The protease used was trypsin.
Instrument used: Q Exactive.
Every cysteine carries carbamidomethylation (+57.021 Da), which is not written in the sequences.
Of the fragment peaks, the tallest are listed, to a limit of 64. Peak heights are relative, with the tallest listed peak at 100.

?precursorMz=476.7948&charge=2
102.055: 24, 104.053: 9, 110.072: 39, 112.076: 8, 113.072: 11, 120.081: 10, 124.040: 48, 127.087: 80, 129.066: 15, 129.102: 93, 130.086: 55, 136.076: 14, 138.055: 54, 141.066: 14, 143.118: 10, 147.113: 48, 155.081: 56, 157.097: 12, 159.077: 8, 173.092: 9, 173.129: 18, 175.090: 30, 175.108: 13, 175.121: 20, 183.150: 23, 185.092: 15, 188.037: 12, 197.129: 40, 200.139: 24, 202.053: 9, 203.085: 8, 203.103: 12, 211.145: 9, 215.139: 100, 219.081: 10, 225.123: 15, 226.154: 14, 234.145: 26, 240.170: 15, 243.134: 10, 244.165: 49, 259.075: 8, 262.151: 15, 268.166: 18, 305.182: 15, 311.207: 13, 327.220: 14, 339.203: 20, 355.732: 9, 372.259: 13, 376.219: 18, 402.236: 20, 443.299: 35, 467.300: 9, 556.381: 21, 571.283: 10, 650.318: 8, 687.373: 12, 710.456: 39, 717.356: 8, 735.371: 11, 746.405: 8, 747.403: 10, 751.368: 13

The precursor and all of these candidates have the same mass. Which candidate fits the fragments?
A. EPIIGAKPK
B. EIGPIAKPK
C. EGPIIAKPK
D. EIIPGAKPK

Selected: B, EIGPIAKPK.

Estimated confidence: very high, 99%
Identified fragments: y1+ = 147.113, y2+ = 244.165, y3+ = 372.259, y4+ = 443.299, y5+ = 556.381, y6++ = 327.220, y7+ = 710.456, y7++ = 355.732, b2+ = 243.134, y1-H2O+ = 129.102, y1-NH3+ = 130.086, y2-H2O+ = 226.154, b2-H2O+ = 225.123, a1+ = 102.055, a2+ = 215.139, int(IGP) = 268.166, int(GPIA) = 339.203